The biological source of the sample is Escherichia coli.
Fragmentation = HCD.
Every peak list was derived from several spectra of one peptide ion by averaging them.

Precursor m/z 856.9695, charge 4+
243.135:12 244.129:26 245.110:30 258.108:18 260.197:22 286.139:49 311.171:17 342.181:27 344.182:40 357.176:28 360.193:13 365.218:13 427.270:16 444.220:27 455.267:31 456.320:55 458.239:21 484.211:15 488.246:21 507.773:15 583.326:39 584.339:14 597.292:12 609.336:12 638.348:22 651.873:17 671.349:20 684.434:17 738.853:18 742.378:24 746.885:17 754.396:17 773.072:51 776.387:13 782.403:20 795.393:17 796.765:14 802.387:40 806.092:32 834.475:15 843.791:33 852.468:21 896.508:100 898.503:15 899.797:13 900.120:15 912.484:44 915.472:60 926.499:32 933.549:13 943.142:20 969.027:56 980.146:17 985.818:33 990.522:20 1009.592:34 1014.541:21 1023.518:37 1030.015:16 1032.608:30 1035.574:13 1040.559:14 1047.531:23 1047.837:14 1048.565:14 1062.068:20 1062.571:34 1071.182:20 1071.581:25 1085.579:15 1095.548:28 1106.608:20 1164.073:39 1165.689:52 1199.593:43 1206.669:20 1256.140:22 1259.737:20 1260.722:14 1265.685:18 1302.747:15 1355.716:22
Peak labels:
260.20: y2
286.14: int DGL
342.18: int AQAA
357.18: int ADGL
444.22: b4
456.32: y4
458.24: b9^2
484.21: b5-NH3
507.77: b10^2
597.29: b6-NH3
651.87: y12^2
671.35: b7
684.43: y6
746.89: b15^2
773.07: b22^3
782.40: b16^2
802.39: b8
806.09: b23^3
843.79: b24^3
852.47: parent-H2O^4
896.51: y8
912.48: b18^2
915.47: b9
969.03: b19^2
990.52: b28^3
1009.59: y9
1014.54: b10
1035.57: y18^2
1062.07: b20^2
1062.57: b20^2 iso1
1085.58: b11
1106.61: y20^2
1165.69: y11
1302.75: y12
1355.72: b14
Best hit: RTADGLGMLVAQAAHAFLLWHGVLPDVEPVIK [confident, 99%]
Elemental formula: C158H250N42O41S
Calculated monoisotopic mass: 3423.8489 Da
Intensity explained: 52%
Bonds covered: 20 of 31
Order taken from the database: R1-D4, G5-G7, F17-L18, P25-D26, V27-E28, P29-V30, I31-K32